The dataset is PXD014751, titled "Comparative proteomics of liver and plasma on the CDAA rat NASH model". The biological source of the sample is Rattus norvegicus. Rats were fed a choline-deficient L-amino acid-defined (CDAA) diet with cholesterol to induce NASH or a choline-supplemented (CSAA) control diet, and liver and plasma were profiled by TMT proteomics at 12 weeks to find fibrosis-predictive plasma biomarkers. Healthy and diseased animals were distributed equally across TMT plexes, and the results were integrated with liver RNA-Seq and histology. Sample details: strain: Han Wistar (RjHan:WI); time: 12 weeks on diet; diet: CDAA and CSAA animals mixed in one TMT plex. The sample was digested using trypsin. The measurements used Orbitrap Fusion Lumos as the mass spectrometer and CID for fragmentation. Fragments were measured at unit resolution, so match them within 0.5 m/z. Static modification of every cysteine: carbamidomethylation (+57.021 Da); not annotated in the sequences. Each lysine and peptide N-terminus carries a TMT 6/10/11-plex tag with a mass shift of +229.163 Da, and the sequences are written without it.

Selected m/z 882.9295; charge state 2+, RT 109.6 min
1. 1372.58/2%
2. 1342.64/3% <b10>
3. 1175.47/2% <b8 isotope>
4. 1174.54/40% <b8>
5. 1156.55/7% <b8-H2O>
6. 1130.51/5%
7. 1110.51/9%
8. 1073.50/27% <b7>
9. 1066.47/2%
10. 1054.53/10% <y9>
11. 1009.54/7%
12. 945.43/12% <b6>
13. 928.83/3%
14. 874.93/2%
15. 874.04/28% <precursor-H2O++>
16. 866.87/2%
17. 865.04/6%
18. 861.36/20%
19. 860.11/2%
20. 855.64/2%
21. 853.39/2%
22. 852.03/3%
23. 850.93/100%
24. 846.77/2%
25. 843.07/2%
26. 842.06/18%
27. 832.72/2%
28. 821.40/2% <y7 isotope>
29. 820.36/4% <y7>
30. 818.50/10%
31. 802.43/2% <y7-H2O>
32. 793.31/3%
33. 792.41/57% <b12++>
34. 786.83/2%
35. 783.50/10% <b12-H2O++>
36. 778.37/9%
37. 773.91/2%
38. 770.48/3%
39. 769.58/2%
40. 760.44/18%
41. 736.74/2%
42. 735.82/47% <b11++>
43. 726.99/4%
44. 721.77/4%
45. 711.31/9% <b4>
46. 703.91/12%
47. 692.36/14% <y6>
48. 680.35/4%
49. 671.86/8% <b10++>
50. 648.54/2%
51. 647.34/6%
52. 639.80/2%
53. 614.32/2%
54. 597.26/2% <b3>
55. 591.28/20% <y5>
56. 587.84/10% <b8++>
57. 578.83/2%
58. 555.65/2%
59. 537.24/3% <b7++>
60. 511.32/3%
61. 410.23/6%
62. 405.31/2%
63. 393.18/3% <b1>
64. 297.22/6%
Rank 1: YGM(ox)NPHQTPAQLY (confidence 0.99)
Precursor mass error: -3.4 ppm
From protein: Bifunctional purine biosynthesis protein ATIC (Atic, O35567)
Location: 208-220
Neutral mass: 1763.844 Da